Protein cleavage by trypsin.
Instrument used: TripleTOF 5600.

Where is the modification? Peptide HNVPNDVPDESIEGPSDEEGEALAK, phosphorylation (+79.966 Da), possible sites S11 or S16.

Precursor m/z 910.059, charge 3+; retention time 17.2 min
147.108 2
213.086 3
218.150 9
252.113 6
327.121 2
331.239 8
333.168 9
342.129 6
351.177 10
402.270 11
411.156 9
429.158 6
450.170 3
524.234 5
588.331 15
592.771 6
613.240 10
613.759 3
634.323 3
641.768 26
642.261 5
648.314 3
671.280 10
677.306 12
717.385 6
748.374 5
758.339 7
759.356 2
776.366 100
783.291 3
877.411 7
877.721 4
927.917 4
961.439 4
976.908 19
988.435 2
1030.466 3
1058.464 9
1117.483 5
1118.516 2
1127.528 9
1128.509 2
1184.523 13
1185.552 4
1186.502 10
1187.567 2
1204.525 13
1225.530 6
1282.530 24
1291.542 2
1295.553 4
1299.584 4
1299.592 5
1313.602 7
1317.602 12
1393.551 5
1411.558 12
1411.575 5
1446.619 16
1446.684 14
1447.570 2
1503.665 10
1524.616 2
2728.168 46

A modification at S16 accounts for y12^2 at 641.768, b11 at 1204.525 and b12 at 1317.602, whereas one at S11 does not. Site = S16; peptide = HNVPNDVPDESIEGPS[Phospho]DEEGEALAK.

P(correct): 0.99
Assignments: 213.086 -> internal PD, 218.150 -> y2, 252.113 -> b2, 331.239 -> y3, 333.168 -> b3-H2O, 342.129 -> internal PDE, 351.177 -> b3, 402.270 -> y4, 429.158 -> internal PDES, 588.331 -> y6, 592.771 -> y12-H3PO4^2, 641.768 -> y12^2, 677.306 -> b6, 717.385 -> y7, 748.374 -> a7, 759.356 -> b7-NH3, 776.366 -> b7, 877.411 -> p-H3PO4^3, 927.917 -> y18-H3PO4^2, 961.439 -> y9, 976.908 -> y18^2, 988.435 -> b9, 1030.466 -> y10-H3PO4, 1117.483 -> b10, 1127.528 -> y11-H3PO4, 1184.523 -> y12-H3PO4, 1186.502 -> b11-H2O, 1204.525 -> b11, 1282.530 -> y12, 1291.542 -> b24^2, 1299.592 -> b12-H2O, 1313.602 -> y13-H3PO4, 1317.602 -> b12, 1393.551 -> y13-H2O, 1411.558 -> y13, 1503.665 -> b14, 1524.616 -> y14, 2728.168 -> p